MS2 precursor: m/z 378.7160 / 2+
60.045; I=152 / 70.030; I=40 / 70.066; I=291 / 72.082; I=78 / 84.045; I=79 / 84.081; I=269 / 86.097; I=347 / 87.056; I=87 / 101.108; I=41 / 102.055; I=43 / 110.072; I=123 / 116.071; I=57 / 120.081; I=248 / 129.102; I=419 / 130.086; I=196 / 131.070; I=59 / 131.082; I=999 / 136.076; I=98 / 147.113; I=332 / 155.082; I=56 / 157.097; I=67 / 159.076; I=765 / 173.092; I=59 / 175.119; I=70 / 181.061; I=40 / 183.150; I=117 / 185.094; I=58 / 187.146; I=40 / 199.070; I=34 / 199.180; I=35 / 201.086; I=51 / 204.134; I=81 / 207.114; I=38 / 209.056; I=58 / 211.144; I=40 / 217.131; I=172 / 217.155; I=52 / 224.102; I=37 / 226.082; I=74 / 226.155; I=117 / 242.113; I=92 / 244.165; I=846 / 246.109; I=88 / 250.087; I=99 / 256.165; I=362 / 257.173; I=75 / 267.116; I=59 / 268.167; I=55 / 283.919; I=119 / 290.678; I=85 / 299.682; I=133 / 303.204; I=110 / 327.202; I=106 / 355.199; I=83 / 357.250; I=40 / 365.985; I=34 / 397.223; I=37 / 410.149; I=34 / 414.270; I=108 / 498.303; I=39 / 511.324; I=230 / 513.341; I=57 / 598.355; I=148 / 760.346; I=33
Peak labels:
  60.045 a(1)
  70.066 imm(P)
  84.081 imm(K-NH3)
  86.097 imm(L/I)
  101.108 imm(K)
  129.102 y(1)-H2O
  130.086 y(1)-NH3
  131.082 a(2)
  147.113 y(1)
  155.082 internal-PG
  157.097 internal-SP-CO
  159.076 b(2)
  183.150 internal-LP-CO
  185.094 internal-SP
  211.144 internal-LP
  224.102 internal-SPG-H2O
  226.155 y(2)-H2O
  242.113 internal-SPG
  244.165 y(2)
  246.109 b(3)
  256.165 y(5)^2
  268.167 internal-PGL
  290.678 y(6)-H2O^2
  299.682 y(6)^2
  355.199 internal-SPGL
  357.250 y(3)
  414.270 y(4)
  511.324 y(5)
  598.355 y(6)
Likeliest peptide: SASPGLPK (prob. 0.99)
Mods: none | Chemical formula: C33H57N9O11 | Calculated monoisotopic mass: 755.4178 Da | Share of listed intensity explained: 72% | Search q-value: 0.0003 | Residues the ladder does not order: S1-A2

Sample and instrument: The specimen is from Mus musculus. The protein sample was treated with trypsin for digestion. MS2 spectra: HCD, acquired on Q Exactive HF-X.